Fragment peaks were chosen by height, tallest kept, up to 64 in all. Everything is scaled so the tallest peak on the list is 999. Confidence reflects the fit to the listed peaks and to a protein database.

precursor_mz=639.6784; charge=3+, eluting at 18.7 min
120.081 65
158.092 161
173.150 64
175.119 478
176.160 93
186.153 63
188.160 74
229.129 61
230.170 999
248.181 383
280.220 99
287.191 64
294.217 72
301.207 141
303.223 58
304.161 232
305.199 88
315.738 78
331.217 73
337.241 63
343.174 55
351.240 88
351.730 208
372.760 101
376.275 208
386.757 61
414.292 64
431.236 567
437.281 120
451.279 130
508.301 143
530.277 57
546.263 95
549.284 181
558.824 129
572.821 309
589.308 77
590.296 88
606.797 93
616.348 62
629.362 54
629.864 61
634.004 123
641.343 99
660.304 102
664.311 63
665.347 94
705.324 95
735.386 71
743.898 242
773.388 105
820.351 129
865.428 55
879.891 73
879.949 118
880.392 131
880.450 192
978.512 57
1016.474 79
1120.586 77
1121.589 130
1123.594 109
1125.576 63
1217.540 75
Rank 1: (tmt)-K(tmt)NAENELNDANAR, 99%
Modified residues: a TMT 6/10/11-plex tag on the N-terminus and a TMT 6/10/11-plex tag on K1
Calculated monoisotopic mass: 1916.0117 Da
Bond coverage: 10 of 12
Order not shown by the fragments: A10-A12
Peak labels:
120.081 65 ?
158.092 161 y1-NH3
173.150 64 ?
175.119 478 y1
176.160 93 ?
186.153 63 ?
188.160 74 ?
229.129 61 y2-NH3
230.170 999 intact tag
248.181 383 ?
280.220 99 ?
287.191 64 ?
294.217 72 b1++
301.207 141 ?
303.223 58 ?
304.161 232 ?
305.199 88 ?
315.738 78 ?
331.217 73 ?
337.241 63 ?
343.174 55 y3-NH3
351.240 88 b2++
351.730 208 ?
372.760 101 ?
376.275 208 ?
386.757 61 b3++
414.292 64 ?
431.236 567 y4
437.281 120 ?
451.279 130 b4++
508.301 143 b5++
530.277 57 ?
546.263 95 y5
549.284 181 ?
558.824 129 ?
572.821 309 b6++
589.308 77 ?
590.296 88 ?
606.797 93 ?
616.348 62 ?
629.362 54 b7++
629.864 61 b7++ iso1
634.004 123 parent-NH3+++
641.343 99 ?
660.304 102 y6
664.311 63 ?
665.347 94 ?
705.324 95 ?
735.386 71 b9-NH3++
743.898 242 b9++
773.388 105 y7
820.351 129 ?
865.428 55 ?
879.891 73 ?
879.949 118 ?
880.392 131 ?
880.450 192 ?
978.512 57 ?
1016.474 79 y9
1120.586 77 ?
1121.589 130 ?
1123.594 109 ?
1125.576 63 ?
1217.540 75 ?

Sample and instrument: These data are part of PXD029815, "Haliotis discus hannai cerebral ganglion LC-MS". Derived from Haliotis discus hannai. The sample: run type: fraction series; material: cerebral ganglion; time of day: 00:00 (group D) and 12:00 (group L) mixed in TMT set. Digestion of the proteins employed trypsin. Fragmentation by HCD; spectra measured on LTQ FT.